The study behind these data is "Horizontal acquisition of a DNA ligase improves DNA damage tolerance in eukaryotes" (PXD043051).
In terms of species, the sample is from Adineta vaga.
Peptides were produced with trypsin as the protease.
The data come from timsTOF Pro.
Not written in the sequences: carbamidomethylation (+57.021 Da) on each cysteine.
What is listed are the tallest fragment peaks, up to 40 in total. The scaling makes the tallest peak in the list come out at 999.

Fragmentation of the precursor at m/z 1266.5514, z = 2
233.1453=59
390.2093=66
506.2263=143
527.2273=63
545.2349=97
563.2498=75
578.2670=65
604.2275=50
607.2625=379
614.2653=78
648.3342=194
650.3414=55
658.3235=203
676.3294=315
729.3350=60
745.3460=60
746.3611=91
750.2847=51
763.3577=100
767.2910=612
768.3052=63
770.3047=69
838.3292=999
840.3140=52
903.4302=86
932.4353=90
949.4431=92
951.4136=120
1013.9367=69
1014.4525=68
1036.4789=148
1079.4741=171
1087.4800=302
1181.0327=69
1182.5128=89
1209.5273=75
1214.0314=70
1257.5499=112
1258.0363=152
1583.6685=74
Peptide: DGSVFGLSWSNDSTQLACGCGTGR, 99%
Modifications: only the fixed ones
Chemical formula: C103H158N32O39S2
Calculated monoisotopic mass: 2531.0805 Da
Precursor mass error: +3.0 ppm
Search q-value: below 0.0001
Assigned peaks:
y8: 838.3292
y7: 767.2910
y6: 607.2625
b7: 676.3294
y20++: 1087.4800
b7-H2O: 658.3235
a7: 648.3342
y10: 1079.4741
prec-NH3++: 1258.0363
b10: 1036.4789
b5: 506.2263
y9: 951.4136
prec-H2O++: 1257.5499
b8: 763.3577
b6-H2O: 545.2349
b9: 949.4431
b6: 563.2498
y15: 1583.6685
y19++: 1013.9367
y4: 390.2093
b8-H2O: 745.3460